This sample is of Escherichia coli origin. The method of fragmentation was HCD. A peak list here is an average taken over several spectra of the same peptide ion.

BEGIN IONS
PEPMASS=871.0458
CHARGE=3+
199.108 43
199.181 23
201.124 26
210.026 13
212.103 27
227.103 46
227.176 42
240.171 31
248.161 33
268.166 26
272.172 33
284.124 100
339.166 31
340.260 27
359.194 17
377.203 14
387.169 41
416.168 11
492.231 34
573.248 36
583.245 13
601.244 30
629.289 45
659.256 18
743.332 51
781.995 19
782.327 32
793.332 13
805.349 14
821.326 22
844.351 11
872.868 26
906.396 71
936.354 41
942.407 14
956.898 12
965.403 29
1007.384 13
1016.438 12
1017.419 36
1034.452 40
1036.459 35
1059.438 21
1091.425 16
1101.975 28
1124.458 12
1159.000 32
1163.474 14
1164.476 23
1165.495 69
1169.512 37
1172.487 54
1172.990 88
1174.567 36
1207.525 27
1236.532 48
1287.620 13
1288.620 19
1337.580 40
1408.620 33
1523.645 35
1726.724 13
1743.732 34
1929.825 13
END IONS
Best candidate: GPIPEGMWGYDATAMQYNHDETK 99%
Mods: none; Molecular formula: C114H163N29O38S2; Monoisotopic mass: 2610.1155 Da; Matched intensity: 60%; Cleavages seen: 16 of 22; From protein: Probable D,D-dipeptide-binding periplasmic protein DdpA (ddpA, P76128); Residues whose order the peaks leave open: G1-I3, P4-E5, G6-M7, G9-Y10, T22-K23
Peak labels:
199.108  int. PE-CO
227.103  int. PE
240.171  a3
248.161  y2
268.166  b3
284.124  int. PEG
359.194  y3-H2O
377.203  y3
492.231  y4
583.245  y9^2
601.244  int. PEGMW
629.289  y5
743.332  y6
781.995  y20^3
782.327  y20^3+i
906.396  y7
956.898  y16-NH3^2
965.403  y16^2
1016.438  y8-H2O
1017.419  y8-NH3
1034.452  y8
1059.438  y18^2
1163.474  y20-H2O^2
1165.495  y9
1172.487  y20^2
1172.990  y20^2+i
1236.532  y10
1337.580  y11
1408.620  y12
1523.645  y13
1743.732  y15
1929.825  y16